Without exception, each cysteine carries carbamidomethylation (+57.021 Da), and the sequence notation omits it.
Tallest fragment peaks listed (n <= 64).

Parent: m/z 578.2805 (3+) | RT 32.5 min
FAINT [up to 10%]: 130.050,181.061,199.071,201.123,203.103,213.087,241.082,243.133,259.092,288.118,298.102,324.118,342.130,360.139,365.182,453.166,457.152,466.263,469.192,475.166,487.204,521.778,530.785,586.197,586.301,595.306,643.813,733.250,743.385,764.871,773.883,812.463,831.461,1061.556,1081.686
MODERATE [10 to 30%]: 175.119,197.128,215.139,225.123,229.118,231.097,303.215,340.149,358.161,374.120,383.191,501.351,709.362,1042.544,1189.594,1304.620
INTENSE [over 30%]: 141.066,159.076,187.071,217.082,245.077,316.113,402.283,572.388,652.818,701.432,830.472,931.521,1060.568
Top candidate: ADELDEETEEAVVKR - very strong
Precursor error: +1.9 ppm | Bonds covered: 13 of 14 | From protein: Uncharacterized protein (SMACR_01923, A0A8S8ZCA2) | Residues: 820-834 | Taxon: Sordaria macrospora
Peak identities:
ion	m/z
a2	159.076
y1	175.119
b2	187.071
int LD-CO	201.123
int ET-CO	203.103
int ET-H2O	213.087
int EL-CO	215.139
int DE-CO	217.082
int EL-H2O	225.123
int LD	229.118
int ET	231.097
int EE-H2O	241.082
int EL	243.133
int DE	245.077
int EE	259.092
a3	288.118
b3-H2O	298.102
y2	303.215
b3	316.113
int DEL-H2O	340.149
int EET-H2O	342.130
int DEL	358.161
int EET	360.139
int DEE	374.120
y3	402.283
y8^2+	466.263
int DEET	475.166
int ELDE	487.204
y4	501.351
y9-H2O^2+	521.778
y9^2+	530.785
y5	572.388
y10-H2O^2+	586.301
y10^2+	595.306
y11-H2O^2+	643.813
y11^2+	652.818
y6	701.432
y12^2+	709.362
y13-H2O^2+	764.871
y13^2+	773.883
y7-H2O	812.463
y7	830.472
y8	931.521
y9-H2O	1042.544
y9	1060.568
y10	1189.594
y11	1304.620

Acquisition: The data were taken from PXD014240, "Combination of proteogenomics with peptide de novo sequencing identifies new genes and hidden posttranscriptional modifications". The analysed material came from Sordaria macrospora. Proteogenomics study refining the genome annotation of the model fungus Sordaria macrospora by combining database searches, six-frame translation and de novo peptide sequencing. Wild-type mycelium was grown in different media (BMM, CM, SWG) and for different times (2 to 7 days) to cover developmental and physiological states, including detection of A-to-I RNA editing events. Experimental condition: strain: R19027 (wild type); genotype: wild type; genome: PRJNA391581; material: mycelium; time: 7 days; medium: BMM liquid medium; method: trypsin digestion, pH 8. Digestion enzyme: trypsin.